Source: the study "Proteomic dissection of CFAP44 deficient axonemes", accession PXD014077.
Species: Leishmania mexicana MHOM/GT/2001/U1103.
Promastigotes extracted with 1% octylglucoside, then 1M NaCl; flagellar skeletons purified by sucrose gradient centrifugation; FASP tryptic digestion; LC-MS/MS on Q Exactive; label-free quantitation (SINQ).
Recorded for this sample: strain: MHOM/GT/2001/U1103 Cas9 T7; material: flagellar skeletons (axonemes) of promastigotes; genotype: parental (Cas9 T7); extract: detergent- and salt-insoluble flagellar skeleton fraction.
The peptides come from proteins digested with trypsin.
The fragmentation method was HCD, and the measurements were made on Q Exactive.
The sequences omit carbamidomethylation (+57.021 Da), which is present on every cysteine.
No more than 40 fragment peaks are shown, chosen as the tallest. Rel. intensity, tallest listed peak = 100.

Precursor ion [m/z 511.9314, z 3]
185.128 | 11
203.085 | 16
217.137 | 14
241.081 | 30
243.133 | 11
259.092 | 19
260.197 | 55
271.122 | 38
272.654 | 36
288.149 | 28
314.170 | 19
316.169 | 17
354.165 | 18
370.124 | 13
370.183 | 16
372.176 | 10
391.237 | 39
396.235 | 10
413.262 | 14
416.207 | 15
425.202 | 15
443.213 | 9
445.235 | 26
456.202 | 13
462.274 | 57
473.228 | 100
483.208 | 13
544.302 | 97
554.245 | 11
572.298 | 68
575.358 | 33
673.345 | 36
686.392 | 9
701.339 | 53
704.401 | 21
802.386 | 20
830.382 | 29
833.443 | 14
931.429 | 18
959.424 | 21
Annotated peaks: 260.197: y2 +LK; 391.237: y3 +M; 462.274: y4 +A; 575.358: y5 +L; 704.401: y6 +E; 833.443: y7 +E; 288.149: b2 +MR; 416.207: b3 +Q; 473.228: b4 +G; 572.298: b5 +V; 701.339: b6 +E; 830.382: b7 +E; 959.424: b8 +E; 686.392: y6-H2O; 271.122: b2-NH3; 456.202: b4-NH3; 445.235: a4; 544.302: a5; 673.345: a6; 802.386: a7; 931.429: a8; 185.128: internal LA; 203.085: internal AM; 241.081: internal EE-H2O; 243.133: internal EL; 259.092: internal EE; 314.170: internal ELA; 316.169: internal LAM; 354.165: internal EEL-H2O; 372.176: internal EEL; 443.213: internal EELA
Match: MRQGVEEELAMLK (firm, 99%)
Modifications: none | Elemental formula: C64H112N18O21S2 | Calculated mass: 1532.7691 Da | Matched intensity: 87% | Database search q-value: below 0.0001 | Residues whose order the peaks leave open: M1-R2, L12-K13